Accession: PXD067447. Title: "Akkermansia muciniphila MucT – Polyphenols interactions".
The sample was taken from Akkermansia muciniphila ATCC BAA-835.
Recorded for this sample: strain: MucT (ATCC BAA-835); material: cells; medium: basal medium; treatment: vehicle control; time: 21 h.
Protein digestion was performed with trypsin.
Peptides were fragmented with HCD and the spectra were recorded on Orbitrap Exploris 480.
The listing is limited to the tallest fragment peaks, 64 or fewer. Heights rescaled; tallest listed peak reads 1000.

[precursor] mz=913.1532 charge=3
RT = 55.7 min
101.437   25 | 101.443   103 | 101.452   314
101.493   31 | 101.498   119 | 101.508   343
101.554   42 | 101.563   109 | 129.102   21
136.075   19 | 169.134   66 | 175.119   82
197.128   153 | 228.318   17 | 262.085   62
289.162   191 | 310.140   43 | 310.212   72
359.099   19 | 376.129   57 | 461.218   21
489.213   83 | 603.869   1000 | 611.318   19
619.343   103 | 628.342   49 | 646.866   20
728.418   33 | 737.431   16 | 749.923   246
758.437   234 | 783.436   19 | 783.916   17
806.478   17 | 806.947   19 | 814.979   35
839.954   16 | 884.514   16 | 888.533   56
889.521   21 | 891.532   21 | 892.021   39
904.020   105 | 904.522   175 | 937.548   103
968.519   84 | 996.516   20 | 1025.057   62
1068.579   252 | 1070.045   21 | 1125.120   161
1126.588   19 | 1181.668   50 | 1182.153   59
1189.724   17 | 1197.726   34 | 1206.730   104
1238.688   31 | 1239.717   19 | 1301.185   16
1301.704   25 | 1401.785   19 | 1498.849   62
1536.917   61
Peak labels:
m/z 175.119: y(1)
m/z 262.085: b(2)
m/z 359.099: b(3)-17
m/z 376.129: b(3)
m/z 461.218: a(4)
m/z 489.213: b(4)
m/z 646.866: y(11)^2
m/z 783.436: y(14)^2
m/z 839.954: y(15)^2
m/z 968.519: y(17)^2
m/z 1025.057: y(18)^2
m/z 1068.579: y(19)^2
m/z 1125.120: y(20)^2
m/z 1181.668: y(21)^2
m/z 1238.688: y(22)^2
ID: M(+15.99)NNLLSIEQLTGDEIRDLLALGHR
Probability correct: 0.90
Other candidates: none close
PTMs: oxidation on M1
Elemental formula: C116H197N35O39S
Matched intensity: 19%
Backbone bonds with an ion: 10 of 23
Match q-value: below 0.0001
Protein's organism: Akkermansia muciniphila